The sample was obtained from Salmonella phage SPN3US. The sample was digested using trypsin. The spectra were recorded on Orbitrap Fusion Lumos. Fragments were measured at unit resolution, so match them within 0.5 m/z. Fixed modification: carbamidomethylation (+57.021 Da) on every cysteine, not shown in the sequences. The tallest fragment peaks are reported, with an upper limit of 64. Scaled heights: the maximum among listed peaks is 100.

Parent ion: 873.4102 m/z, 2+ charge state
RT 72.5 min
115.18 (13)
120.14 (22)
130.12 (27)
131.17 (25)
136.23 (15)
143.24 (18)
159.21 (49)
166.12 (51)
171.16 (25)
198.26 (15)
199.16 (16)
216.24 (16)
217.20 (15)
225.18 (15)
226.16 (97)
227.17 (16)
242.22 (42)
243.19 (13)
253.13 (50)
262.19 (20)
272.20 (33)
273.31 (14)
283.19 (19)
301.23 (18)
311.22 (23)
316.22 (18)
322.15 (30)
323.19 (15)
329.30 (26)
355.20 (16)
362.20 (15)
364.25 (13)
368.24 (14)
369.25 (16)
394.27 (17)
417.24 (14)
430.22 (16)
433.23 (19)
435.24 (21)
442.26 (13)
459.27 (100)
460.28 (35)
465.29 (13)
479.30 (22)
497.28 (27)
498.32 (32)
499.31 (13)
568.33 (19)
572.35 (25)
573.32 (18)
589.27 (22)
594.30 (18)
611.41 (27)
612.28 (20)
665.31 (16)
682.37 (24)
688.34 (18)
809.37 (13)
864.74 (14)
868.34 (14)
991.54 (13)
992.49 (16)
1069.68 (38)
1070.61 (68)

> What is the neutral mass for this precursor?
1744.806 Da, which is the difference m/z − 1.00728 multiplied by 2.

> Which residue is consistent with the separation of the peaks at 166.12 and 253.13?
Here the gap is 87.01, a match for serine (S) with its residue mass of 87.03.

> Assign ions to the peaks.
166.12 is y1, 253.13 is y2, 568.33 is y4, 682.37 is y5, 171.16 is b2, 272.20 is b3, 369.25 is b4, 497.28 is b5, 594.30 is b6, 992.49 is y8-H2O, 479.30 is b5-H2O, 143.24 is a2, 665.31 is b7 or y5-NH3, 120.14 is imm(F), 159.21 is imm(W)

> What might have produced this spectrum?
GLTPQPAAEQANWESF, probability 0.99

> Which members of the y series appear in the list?
y1, y2, y4 and y5.

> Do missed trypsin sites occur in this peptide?
No missed sites.

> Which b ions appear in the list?
b2, b3, b4, b5 and b6.